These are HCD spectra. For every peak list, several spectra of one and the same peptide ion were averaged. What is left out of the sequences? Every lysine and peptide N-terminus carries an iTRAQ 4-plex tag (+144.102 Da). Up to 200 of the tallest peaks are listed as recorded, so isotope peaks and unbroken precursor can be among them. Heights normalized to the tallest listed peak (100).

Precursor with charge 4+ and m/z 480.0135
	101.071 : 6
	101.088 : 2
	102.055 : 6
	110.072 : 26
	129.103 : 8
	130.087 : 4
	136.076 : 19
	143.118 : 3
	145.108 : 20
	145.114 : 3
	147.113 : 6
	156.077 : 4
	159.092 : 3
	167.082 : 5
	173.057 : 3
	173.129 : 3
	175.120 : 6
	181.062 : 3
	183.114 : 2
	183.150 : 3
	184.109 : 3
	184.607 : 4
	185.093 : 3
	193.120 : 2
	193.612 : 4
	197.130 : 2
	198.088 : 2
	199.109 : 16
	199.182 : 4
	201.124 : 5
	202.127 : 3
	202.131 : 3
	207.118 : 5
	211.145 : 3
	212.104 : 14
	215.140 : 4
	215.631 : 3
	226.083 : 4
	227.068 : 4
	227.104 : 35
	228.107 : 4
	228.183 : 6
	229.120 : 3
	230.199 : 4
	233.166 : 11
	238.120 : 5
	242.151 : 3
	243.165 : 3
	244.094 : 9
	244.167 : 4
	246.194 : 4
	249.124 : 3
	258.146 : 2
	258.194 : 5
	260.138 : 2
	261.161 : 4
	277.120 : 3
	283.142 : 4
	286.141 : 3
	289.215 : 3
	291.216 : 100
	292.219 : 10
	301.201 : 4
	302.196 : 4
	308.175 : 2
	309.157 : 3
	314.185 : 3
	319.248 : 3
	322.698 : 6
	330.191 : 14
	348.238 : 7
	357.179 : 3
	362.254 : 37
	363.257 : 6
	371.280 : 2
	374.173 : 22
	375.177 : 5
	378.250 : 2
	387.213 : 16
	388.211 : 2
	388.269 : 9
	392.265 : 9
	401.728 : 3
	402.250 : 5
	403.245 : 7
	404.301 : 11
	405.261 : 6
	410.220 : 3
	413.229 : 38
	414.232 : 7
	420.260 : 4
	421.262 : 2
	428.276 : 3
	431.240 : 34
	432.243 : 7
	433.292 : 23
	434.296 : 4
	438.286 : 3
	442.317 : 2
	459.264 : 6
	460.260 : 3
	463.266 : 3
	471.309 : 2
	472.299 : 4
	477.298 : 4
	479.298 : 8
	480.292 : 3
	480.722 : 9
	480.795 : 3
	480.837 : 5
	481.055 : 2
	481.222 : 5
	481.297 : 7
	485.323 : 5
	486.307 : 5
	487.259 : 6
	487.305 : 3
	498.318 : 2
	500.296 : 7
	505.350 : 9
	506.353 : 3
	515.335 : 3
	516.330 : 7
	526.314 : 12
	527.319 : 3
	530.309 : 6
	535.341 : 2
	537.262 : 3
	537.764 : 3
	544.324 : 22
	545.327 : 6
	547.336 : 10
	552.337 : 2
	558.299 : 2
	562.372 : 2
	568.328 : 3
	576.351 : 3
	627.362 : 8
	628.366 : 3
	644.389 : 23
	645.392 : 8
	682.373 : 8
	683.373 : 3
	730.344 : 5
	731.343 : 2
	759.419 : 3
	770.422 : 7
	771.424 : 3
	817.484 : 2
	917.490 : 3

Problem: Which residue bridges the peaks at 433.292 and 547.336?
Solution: Gap: 114.044 | Match: asparagine (N) | Residue mass: 114.043

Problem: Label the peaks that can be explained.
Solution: [(291.216, "y1"), (362.254, "y2"), (433.292, "y3"), (547.336, "y4"), (644.389, "y5"), (322.698, "y5++"), (759.419, "y6"), (202.131, "b1"), (330.191, "b2"), (431.240, "b3"), (544.324, "b4"), (770.422, "b6"), (917.490, "b7"), (530.309, "y4-NH3"), (627.362, "y5-NH3"), (314.185, "y5-NH3++"), (413.229, "b3-H2O"), (526.314, "b4-H2O"), (302.196, "a2"), (403.245, "a3"), (516.330, "a4"), (183.150, "internal-LP-CO"), (184.109, "internal-PN-CO"), (197.130, "internal-TL-H2O"), (199.109, "internal-PE-CO"), (211.145, "internal-LP"), (212.104, "internal-PN"), (215.140, "internal-TL"), (227.104, "internal-PE"), (233.166, "internal-FI-CO"), (242.151, "internal-IQ"), (244.094, "internal-QD"), (249.124, "internal-EF-CO"), (261.161, "internal-FI"), (277.120, "internal-EF"), (283.142, "internal-PNA"), (357.179, "internal-IQD"), (374.173, "internal-PEF"), (487.259, "internal-LPEF"), (730.344, "internal-PEFIQD"), (101.071, "immonium Q"), (102.055, "immonium E"), (145.108, "cleaved tag"), (228.107, "internal-PE 13C"), (292.219, "y1 13C"), (363.257, "y2 13C"), (375.177, "internal-PEF 13C"), (414.232, "b3-H2O 13C"), (432.243, "b3 13C"), (434.296, "y3 13C"), (527.319, "b4-H2O 13C"), (545.327, "b4 13C"), (628.366, "y5-NH3 13C"), (645.392, "y5 13C"), (731.343, "internal-PEFIQD 13C"), (771.424, "b6 13C")]

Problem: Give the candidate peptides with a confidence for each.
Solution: GQTLPEFIQDPNAAK 0.99